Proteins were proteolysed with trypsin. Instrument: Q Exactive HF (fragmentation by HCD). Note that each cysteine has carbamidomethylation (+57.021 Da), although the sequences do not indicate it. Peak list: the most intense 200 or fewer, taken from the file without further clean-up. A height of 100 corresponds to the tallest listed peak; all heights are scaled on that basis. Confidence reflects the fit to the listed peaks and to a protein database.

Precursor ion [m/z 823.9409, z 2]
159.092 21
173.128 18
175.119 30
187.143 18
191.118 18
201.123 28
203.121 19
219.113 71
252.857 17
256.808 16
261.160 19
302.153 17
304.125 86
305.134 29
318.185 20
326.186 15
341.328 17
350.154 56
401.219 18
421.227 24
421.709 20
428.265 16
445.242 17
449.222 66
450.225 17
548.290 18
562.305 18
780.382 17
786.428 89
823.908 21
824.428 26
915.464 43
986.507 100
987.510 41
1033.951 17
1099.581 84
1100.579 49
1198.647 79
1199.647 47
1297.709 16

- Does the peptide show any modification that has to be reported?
  No, there is none to report.

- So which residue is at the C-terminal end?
  Arginine (R)

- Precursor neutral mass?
  Multiplying (m/z − 1.00728) by 2 gives a neutral mass of 1645.867 Da.

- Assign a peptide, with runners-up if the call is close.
  1. FAMVVIAEPLQSWR, high

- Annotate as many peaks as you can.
  159.092 immonium W, 175.119 y1, 191.118 a2, 219.113 b2, 302.153 int(AMV), 350.154 b3, 401.219 int(AMVV), 421.227 a4, 449.222 b4, 450.225 b4 isotope, 548.290 b5, 786.428 y6, 915.464 y7, 986.507 y8, 987.510 y8 isotope, 1099.581 y9, 1100.579 y9 isotope, 1198.647 y10, 1199.647 y10 isotope, 1297.709 y11

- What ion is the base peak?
  The peak at m/z 986.507 comes from y8, that is, the last 8 residues (AEPLQSWR), charge 1+.